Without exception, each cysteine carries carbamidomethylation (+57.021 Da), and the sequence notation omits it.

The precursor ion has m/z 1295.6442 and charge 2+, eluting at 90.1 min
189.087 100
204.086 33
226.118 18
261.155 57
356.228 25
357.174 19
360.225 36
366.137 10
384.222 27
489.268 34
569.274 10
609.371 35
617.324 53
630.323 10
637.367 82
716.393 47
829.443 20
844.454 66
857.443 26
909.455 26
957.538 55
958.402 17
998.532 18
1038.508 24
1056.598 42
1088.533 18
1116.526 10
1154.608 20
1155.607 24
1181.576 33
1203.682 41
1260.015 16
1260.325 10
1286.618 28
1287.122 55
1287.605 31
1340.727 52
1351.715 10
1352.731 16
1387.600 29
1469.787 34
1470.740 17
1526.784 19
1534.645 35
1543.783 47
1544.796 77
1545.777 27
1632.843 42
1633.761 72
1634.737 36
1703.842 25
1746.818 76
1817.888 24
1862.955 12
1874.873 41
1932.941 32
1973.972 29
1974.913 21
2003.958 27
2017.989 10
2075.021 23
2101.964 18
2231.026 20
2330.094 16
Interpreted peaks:
1746.818 b15
844.454 y7
261.155 y2
1287.122 precursor-17^2
957.538 y8
617.324 y5
1340.727 y11
716.393 y6
1632.843 y13
1056.598 y9
1203.682 y10
1874.873 b16
360.225 y3
1534.645 b13
489.268 y4
1469.787 y12
1181.576 y20^2
1932.941 y16
1973.972 b17
1387.600 b12
1286.618 precursor-18^2
2003.958 y17
909.455 y15^2
1703.842 y14
1817.888 y15
2075.021 y18
2231.026 b19
357.174 internal-VQE
2101.964 b18
1088.533 y19^2
2330.094 b20
569.274 b5-18
Candidate peptides:
1) LN[Deamidated]WTAADNAYEHFVIQVQEVNK - 90%
Mods: deamidation on N2; Elemental formula: C117H172N30O37; Calculated mass: 2589.2500 Da; Mass error: +9.2 ppm; Matched intensity: 55%; Bonds covered: 19 of 21; From protein: Tenascin (TNC, P24821)

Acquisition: organism=Homo sapiens. Conditions of this sample: material: lung tissue; clinical group: lung adenocarcinoma tumor; method: nanoLC-MS/MS, Q Exactive Plus, data-dependent, label-free. Enzyme used for proteolysis: trypsin. MS2 fragmentation method: HCD.